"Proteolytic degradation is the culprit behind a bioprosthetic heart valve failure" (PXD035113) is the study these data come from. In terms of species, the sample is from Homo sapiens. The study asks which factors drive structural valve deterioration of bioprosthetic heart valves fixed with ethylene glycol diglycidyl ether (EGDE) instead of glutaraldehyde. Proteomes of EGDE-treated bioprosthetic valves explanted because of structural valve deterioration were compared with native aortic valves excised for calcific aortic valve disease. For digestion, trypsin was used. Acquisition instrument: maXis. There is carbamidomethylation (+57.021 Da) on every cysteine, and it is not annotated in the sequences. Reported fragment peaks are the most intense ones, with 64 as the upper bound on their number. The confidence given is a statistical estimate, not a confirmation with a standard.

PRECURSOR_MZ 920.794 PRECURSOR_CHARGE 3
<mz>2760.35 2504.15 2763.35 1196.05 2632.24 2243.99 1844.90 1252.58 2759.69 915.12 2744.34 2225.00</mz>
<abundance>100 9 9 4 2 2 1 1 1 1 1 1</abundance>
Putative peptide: unidentified
Observed mass: 2759.360 Da